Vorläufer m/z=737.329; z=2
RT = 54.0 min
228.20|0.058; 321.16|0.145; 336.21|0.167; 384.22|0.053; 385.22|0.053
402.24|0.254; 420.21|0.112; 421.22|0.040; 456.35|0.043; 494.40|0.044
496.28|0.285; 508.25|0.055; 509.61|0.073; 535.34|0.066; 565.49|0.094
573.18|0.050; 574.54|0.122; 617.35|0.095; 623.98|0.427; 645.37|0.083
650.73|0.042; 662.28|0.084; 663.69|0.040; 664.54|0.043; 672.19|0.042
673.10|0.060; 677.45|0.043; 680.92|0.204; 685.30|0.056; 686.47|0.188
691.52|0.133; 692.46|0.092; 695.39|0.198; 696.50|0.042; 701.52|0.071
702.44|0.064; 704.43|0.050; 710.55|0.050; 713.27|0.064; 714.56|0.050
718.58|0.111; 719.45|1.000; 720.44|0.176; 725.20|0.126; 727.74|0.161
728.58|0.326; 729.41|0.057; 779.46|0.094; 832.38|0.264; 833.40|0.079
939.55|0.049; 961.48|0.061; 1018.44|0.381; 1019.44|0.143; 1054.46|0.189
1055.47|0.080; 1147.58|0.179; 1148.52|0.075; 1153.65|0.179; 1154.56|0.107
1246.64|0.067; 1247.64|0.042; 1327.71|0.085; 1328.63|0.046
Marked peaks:
321.16 y(2)
420.21 y(3)
535.34 y(4)
695.39 y(5)
832.38 y(6)
961.48 y(7)
1018.44 y(8)
1147.58 y(9)
574.54 y(9)^2
1246.64 y(10)
623.98 y(10)^2
680.92 y(11)^2
228.20 b(2)
456.35 b(4)
779.46 b(7)
939.55 b(8)
1054.46 b(9)
1153.65 b(10)
1327.71 b(11)
402.24 y(3)-18
677.45 y(5)-18
565.49 y(9)-18^2
496.28 b(5)-17
728.58 p-18^2
421.22 y(3) M+1
696.50 y(5) M+1
833.40 y(6) M+1
1019.44 y(8) M+1
1055.47 b(9) M+1
1148.52 y(9) M+1
1154.56 b(10) M+1
1247.64 y(10) M+1
1328.63 b(11) M+1
ID: LNVEGEHC(cam)DVC(pam)K
Confidence in the match: fairly high
Elemental formula: C59H96N18O22S2
Matched intensity: 57%
Backbone bonds with an ion: 11 of 11
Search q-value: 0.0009
Taxon: Homo sapiens
Neutral mass: 1472.643 Da

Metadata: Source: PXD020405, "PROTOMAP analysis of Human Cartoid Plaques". The sample derives from Homo sapiens. Experimental condition: material: carotid atherosclerotic plaque tissue; clinical group: carotid atherosclerosis; method: SDS-PAGE in-gel tryptic digest, label-free LC-MS/MS; fraction: gel band 1. Proteins were subjected to digestion with trypsin. Dissociation method: CID. Fragment m/z values are accurate only to about 0.5.